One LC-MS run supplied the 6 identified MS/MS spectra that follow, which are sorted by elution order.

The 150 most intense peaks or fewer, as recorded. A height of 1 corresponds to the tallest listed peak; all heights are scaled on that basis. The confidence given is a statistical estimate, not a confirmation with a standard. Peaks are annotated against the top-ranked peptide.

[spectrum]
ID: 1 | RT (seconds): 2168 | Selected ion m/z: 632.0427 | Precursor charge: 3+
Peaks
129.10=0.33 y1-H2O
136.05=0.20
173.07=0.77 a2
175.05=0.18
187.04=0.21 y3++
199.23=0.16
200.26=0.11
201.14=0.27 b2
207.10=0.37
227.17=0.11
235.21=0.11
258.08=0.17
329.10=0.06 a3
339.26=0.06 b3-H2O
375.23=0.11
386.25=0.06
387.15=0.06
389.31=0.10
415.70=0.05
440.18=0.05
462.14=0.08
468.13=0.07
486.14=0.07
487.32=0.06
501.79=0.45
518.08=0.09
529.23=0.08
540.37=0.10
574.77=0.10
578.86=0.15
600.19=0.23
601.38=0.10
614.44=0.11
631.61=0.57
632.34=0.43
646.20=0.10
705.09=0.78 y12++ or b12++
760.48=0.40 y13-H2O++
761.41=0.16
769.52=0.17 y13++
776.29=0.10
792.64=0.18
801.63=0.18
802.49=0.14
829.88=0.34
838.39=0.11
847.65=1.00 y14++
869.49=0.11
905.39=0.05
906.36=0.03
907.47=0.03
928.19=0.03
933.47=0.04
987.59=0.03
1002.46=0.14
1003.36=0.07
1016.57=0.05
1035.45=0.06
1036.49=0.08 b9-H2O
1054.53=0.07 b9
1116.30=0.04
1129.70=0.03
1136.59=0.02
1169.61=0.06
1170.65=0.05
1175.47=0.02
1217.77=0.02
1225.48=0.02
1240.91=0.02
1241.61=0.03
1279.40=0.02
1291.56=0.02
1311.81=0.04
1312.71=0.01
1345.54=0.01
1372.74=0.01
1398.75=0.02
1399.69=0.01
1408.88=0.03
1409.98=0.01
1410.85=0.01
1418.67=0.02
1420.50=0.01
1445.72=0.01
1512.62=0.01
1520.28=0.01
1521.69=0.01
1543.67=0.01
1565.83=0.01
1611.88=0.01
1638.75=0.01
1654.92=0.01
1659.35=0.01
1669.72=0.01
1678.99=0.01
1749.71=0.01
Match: ISREPVFQPEKPIILK (prob. 90%)

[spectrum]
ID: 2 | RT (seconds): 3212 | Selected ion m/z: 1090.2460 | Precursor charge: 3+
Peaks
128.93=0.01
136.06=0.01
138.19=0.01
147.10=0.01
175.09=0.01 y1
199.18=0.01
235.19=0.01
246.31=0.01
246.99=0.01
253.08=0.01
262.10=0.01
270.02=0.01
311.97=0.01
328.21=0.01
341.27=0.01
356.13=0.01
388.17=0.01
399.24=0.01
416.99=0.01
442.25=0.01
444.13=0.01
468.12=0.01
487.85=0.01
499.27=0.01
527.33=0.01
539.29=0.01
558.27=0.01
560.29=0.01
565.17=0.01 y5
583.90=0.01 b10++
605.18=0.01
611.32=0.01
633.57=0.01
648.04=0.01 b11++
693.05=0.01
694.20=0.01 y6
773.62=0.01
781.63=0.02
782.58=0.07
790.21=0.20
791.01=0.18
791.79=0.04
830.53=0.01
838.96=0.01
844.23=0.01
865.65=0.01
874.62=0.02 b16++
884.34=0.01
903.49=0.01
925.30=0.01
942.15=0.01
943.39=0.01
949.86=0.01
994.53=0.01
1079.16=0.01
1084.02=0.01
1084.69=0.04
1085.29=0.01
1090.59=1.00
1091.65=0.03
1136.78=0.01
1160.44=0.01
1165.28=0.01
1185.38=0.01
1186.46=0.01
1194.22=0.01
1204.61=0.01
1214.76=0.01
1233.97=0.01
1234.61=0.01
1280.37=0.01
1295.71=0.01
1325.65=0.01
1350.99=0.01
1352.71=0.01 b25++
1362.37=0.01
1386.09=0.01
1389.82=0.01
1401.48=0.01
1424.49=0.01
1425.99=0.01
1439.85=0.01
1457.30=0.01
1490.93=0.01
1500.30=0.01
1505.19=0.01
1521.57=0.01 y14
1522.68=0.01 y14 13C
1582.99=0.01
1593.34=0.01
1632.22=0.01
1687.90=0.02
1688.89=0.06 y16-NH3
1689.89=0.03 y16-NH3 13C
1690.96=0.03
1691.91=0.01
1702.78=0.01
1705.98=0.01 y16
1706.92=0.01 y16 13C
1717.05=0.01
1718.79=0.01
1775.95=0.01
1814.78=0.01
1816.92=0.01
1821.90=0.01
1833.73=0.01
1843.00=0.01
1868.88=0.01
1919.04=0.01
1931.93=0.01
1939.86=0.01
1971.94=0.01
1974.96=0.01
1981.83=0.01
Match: IREQIARGELKPGDALPTESALQTEFGVSR (prob. 98%)

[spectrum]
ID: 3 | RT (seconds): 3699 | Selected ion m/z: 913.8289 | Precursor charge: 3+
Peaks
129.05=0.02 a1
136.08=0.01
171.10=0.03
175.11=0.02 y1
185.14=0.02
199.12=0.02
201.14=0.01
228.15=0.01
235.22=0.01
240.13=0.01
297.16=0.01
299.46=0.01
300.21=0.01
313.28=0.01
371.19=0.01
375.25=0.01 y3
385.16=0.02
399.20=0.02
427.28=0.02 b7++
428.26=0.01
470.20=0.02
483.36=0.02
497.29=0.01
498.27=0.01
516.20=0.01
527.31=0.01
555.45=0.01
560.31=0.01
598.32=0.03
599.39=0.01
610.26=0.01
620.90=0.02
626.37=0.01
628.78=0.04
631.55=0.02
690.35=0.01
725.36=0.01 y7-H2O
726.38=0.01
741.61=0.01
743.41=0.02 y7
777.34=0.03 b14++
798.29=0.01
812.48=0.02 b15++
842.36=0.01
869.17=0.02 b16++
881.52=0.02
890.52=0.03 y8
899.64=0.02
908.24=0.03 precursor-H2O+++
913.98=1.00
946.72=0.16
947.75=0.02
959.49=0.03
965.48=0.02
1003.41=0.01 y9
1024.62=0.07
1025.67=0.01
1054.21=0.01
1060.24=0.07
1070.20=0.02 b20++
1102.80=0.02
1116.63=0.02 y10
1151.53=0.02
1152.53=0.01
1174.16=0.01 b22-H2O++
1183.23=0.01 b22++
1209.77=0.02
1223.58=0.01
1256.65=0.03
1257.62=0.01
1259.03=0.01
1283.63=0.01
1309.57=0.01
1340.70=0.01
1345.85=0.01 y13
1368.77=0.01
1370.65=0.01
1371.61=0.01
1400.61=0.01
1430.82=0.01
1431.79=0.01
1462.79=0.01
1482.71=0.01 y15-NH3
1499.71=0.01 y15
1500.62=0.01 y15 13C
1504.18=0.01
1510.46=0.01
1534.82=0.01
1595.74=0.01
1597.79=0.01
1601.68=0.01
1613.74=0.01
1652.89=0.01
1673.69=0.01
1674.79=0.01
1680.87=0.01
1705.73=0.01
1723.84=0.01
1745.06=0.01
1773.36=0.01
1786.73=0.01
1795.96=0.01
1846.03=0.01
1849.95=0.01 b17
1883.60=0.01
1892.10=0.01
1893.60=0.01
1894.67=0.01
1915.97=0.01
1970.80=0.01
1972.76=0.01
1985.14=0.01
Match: RRQALVEQMQPGSAALIFAAPEVTR (prob. 99%)

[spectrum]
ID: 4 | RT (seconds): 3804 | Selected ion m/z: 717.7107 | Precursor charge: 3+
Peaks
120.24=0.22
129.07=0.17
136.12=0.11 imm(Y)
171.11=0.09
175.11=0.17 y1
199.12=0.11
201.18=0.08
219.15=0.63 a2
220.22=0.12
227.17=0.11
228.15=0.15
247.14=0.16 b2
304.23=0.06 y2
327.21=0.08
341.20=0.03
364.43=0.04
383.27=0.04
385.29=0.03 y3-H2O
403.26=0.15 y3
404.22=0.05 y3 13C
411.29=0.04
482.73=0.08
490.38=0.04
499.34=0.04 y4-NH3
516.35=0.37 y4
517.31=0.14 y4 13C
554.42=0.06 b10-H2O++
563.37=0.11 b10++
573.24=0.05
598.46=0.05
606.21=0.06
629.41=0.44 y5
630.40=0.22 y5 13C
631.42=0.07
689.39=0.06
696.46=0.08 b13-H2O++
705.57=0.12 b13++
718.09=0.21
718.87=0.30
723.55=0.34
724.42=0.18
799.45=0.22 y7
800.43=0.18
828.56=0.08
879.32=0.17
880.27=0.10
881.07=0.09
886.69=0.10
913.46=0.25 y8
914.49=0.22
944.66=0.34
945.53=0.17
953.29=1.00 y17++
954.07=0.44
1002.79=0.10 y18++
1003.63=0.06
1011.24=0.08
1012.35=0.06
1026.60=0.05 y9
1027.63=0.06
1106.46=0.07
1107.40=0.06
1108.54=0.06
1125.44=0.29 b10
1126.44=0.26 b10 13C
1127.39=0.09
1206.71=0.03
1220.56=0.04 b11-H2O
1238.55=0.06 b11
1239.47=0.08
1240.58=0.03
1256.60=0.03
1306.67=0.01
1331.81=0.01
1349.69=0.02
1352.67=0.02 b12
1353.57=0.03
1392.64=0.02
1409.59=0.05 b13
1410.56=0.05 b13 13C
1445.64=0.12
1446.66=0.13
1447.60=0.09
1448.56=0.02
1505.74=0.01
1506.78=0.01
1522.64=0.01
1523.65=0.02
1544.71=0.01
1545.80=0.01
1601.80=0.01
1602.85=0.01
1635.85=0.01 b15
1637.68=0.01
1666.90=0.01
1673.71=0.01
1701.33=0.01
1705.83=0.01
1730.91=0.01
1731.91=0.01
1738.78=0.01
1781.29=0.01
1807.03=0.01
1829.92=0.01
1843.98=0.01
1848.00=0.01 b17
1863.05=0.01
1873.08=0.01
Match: FVSNERGGYDINGLILVER (prob. 99%)

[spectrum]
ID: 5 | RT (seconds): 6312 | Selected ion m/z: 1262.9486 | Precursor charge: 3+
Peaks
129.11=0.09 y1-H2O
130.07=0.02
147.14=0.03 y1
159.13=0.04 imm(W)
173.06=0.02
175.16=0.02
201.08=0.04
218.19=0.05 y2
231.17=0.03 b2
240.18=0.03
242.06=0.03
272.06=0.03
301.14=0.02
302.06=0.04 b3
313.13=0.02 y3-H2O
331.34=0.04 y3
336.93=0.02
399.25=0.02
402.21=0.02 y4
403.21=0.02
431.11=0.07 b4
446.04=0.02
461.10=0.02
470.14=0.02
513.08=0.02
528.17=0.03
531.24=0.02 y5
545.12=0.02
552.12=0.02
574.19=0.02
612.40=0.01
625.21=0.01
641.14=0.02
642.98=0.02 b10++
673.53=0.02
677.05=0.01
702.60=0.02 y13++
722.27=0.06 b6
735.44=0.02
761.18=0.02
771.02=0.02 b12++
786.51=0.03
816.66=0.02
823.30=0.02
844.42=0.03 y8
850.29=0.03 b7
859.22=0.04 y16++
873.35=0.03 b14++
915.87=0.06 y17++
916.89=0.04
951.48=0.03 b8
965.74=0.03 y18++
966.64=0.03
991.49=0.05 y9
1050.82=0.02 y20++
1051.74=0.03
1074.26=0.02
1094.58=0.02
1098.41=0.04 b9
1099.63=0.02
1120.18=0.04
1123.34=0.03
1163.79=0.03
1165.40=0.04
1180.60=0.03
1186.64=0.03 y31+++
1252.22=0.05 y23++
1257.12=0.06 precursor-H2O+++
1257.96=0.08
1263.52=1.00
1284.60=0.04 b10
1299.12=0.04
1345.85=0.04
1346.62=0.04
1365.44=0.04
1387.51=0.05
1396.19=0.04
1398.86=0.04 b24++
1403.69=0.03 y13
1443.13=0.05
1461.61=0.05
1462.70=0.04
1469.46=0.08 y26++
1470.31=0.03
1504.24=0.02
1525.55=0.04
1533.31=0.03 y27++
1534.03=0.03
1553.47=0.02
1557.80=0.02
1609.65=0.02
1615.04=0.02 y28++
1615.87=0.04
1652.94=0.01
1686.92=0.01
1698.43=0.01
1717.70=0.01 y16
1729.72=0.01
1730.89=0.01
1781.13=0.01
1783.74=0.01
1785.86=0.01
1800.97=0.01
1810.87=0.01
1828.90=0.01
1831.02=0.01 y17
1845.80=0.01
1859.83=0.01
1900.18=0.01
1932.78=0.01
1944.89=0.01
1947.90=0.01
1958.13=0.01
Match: DDAEKYQTFWQQFGLVLKEGPAEDFANQEAIAK (prob. 99%)

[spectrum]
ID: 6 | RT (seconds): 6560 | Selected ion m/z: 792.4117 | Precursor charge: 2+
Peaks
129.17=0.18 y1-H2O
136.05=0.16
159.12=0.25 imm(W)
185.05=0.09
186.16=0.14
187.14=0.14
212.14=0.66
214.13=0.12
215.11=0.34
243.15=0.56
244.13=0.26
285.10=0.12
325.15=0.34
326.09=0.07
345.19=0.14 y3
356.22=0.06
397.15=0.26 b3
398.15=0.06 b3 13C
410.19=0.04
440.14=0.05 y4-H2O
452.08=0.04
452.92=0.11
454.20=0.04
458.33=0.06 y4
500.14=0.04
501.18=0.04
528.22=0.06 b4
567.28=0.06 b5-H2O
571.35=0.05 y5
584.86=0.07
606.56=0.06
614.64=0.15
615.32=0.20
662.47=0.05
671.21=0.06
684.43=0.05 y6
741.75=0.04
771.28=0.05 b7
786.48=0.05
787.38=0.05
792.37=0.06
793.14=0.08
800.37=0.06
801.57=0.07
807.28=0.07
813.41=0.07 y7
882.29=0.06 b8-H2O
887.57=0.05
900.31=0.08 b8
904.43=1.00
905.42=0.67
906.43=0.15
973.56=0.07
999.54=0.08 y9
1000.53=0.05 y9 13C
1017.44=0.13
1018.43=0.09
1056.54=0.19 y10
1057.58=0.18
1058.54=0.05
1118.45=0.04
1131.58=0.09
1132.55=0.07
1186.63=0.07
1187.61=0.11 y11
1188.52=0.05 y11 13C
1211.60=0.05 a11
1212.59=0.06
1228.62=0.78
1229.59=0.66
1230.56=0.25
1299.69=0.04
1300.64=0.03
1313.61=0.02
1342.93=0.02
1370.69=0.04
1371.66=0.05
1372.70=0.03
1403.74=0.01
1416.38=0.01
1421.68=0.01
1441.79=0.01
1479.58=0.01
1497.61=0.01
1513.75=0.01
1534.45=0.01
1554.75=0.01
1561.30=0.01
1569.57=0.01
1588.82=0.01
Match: [Gln->pyro-Glu]-QVWMGGEELILTPK (prob. 90%)

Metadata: The digestion used trypsin. Instrument: Orbitrap Fusion, HCD. Fragment tolerance: 0.5 m/z.